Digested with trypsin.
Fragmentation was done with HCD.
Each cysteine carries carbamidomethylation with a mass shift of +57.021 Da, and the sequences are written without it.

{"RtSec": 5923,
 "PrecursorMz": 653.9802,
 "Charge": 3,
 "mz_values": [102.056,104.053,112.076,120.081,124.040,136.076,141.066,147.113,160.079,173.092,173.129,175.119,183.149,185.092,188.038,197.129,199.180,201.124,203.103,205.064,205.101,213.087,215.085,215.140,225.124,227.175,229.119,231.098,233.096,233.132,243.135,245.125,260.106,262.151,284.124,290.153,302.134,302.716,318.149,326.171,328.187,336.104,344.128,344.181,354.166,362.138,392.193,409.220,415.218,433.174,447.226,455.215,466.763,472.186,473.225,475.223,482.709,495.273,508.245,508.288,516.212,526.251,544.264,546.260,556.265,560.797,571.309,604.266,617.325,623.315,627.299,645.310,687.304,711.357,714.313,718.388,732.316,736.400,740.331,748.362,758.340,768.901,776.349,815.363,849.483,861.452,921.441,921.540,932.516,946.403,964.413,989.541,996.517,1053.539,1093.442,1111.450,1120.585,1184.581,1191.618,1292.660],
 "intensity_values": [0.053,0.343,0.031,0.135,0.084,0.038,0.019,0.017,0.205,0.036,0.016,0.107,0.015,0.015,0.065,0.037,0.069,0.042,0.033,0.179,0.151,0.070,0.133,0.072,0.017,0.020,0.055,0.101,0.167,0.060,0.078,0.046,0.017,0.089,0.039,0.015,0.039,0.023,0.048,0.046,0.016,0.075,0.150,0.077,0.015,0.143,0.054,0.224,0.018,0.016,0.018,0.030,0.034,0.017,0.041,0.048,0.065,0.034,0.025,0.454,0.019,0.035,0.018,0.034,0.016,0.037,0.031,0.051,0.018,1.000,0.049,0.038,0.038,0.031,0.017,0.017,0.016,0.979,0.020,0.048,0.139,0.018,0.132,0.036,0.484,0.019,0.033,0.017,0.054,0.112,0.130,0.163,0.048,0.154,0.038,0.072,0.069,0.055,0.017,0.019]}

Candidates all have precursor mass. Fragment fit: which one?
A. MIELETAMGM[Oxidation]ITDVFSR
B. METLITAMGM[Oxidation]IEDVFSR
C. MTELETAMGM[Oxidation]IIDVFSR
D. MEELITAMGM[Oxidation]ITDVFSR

Candidate C.

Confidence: 99%
Labelled peaks: 175.119 -> y1, 262.151 -> y2, 409.220 -> y3, 508.288 -> y4, 623.315 -> y5, 736.400 -> y6, 849.483 -> y7, 996.517 -> y8, 1053.539 -> y9, 1184.581 -> y10, 233.096 -> b2, 362.138 -> b3, 475.223 -> b4, 604.266 -> b5, 776.349 -> b7, 964.413 -> b9, 1111.450 -> b10, 245.125 -> y2-NH3, 392.193 -> y3-NH3, 718.388 -> y6-H2O, 932.516 -> y8-CH4SO, 989.541 -> y9-CH4SO, 1120.585 -> y10-CH4SO, 1191.618 -> y11-CH4SO, 1292.660 -> y12-CH4SO, 215.085 -> b2-H2O, 344.128 -> b3-H2O, 687.304 -> b6-H2O, 758.340 -> b7-H2O, 946.403 -> b9-H2O, 1093.442 -> b10-H2O, 205.101 -> a2, 447.226 -> a4, 173.092 -> int. TA, 199.180 -> int. II-CO, 201.124 -> int. ID-CO, 203.103 -> int. TE-CO, 205.064 -> int. GM[Oxidation], 213.087 -> int. TE-H2O, 215.140 -> int. EL-CO, 225.124 -> int. EL-H2O, 227.175 -> int. II, 229.119 -> int. ID, 231.098 -> int. TE, 243.135 -> int. EL, 260.106 -> int. AMG, 284.124 -> int. ETA-H2O, 302.134 -> int. ETA, 318.149 -> int. GM[Oxidation]I, 326.171 -> int. TEL-H2O, 328.187 -> int. IDV, 336.104 -> int. MGM[Oxidation], 344.181 -> int. TEL, 415.218 -> int. LETA, 433.174 -> int. ETAM, 473.225 -> int. TELE, 102.056 -> imm. E, 104.053 -> imm. M, 120.081 -> imm. F